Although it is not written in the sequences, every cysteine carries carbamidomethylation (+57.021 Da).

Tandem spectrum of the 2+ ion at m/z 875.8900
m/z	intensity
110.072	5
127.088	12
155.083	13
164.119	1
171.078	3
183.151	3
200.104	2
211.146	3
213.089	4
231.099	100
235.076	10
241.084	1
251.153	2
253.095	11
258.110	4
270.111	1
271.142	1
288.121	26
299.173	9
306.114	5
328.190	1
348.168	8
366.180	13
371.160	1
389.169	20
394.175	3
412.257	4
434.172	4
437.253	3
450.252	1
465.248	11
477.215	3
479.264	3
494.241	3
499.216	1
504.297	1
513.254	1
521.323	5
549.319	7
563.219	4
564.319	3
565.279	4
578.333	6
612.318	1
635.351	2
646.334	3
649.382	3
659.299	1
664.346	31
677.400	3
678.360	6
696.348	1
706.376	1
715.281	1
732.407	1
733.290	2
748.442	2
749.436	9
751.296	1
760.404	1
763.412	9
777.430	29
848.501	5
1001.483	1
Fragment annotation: 231.10 y2; 288.12 y3; 389.17 y4; 659.30 y7; 235.08 b2; 306.11 b3; 434.17 b4; 563.22 b5; 751.30 b7; 213.09 y2-H2O; 270.11 y3-H2O; 371.16 y4-H2O; 171.08 b2-CH4SO; 499.22 b5-CH4SO; 733.29 b7-H2O; 127.09 GP-CO internal; 155.08 GP internal; 183.15 PI-CO internal; 200.10 AQ internal; 211.15 PI internal; 258.11 QE internal; 271.14 NGV internal; 513.25 PIMNG internal; 612.32 PIMNGV internal
Interpretation: M[Oxidation]SAQESTPIMNGVTGPD [99%]
Formula: C70H115N19O29S2
Mass error: +6.0 ppm
Share of listed intensity explained: 51%
Backbone bonds with an ion: 9 of 16
Source protein: BAR/IMD domain-containing adapter protein 2 (BAIAP2, Q9UQB8)
Organism: Homo sapiens
Order taken from the database: M1-S2, S6-T7, P8-M10, N11-V13, P16-D17

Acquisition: Source species: Homo sapiens. Fragmentation type: HCD.